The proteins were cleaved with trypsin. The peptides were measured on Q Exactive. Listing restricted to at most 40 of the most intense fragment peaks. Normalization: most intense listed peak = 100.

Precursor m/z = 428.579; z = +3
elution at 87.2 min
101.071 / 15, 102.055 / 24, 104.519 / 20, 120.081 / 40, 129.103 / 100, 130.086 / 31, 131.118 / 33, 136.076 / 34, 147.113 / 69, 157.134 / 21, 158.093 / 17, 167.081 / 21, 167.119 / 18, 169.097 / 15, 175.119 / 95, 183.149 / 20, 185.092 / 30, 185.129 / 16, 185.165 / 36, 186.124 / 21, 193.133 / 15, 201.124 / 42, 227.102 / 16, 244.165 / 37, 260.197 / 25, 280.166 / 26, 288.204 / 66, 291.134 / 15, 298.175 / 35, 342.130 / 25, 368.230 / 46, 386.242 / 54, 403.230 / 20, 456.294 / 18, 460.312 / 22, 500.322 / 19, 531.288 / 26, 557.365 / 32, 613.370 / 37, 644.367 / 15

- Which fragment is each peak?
  147.11 y1 +K | 260.20 y2 +L | 460.31 y4 +SL | 557.37 y5 +P | 186.12 b2 +KG | 386.24 b4 +VT | 129.10 y1-H2O | 130.09 y1-NH3 | 169.10 b2-NH3 | 368.23 b4-H2O | 280.17 internal VTP-H2O | 298.18 internal VTP | 342.13 internal PED | 102.06 immonium E

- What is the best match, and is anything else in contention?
  KGVTPEDPSLLK (0.99)

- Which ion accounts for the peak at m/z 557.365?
  At m/z 557.365: y5, corresponding to the last 5 residues (PSLLK), charge 1+.

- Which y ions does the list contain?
  y1, y2, y4 and y5.

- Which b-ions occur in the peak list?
  b2 and b4.

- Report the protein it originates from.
  TRAP transporter solute receptor, DctP family (L490_2091, A0ABR4RA09), residues 279 to 290.